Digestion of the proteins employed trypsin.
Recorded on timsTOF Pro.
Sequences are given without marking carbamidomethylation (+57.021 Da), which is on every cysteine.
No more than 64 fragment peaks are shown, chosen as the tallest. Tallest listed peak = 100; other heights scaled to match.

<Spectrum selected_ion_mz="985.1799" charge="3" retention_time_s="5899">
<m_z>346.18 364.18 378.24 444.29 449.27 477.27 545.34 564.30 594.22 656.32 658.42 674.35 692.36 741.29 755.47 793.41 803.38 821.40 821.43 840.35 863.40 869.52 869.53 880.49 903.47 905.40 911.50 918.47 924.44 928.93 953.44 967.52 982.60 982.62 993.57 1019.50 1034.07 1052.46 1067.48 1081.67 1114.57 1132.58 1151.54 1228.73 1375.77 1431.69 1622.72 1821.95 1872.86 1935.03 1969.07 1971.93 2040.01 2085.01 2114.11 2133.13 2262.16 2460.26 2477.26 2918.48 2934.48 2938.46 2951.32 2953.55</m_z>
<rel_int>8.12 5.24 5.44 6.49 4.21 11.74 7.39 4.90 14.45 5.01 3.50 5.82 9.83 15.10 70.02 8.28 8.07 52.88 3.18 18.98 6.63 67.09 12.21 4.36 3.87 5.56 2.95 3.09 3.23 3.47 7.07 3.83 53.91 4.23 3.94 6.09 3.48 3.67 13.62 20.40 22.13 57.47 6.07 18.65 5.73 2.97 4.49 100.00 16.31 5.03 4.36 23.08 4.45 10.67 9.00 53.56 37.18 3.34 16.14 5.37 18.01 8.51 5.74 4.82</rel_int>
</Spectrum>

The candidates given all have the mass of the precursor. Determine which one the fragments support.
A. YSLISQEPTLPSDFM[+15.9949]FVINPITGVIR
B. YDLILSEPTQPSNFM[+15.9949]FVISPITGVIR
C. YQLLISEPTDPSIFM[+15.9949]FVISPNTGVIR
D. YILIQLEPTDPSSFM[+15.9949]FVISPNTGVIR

Selected: A, YSLISQEPTLPSDFM[+15.9949]FVINPITGVIR.

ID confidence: 99%
Annotation: 346.18 -> b3-H2O | 364.18 -> b3 | 378.24 -> y7²⁺ | 444.29 -> y4 | 449.27 -> a4 | 477.27 -> b4 | 545.34 -> y5 | 564.30 -> b5 | 594.22 -> internal-PSDFM[+15.9949] | 658.42 -> y6 | 674.35 -> b6-H2O | 692.36 -> b6 | 741.29 -> internal-PSDFM[+15.9949]F | 755.47 -> y7 | 793.41 -> a7 | 803.38 -> b7-H2O | 821.40 -> b7 | 869.52 -> y8 | 982.60 -> y9 | 1019.50 -> b9 | 1081.67 -> y10 | 1114.57 -> b10-H2O | 1132.58 -> b10 | 1228.73 -> y11 | 1375.77 -> y12 | 1431.69 -> b13 | 1821.95 -> y16 | 1872.86 -> b16 | 1935.03 -> y17 | 1971.93 -> b17 | 2085.01 -> b18 | 2133.13 -> y19 | 2262.16 -> y20 | 2477.26 -> y22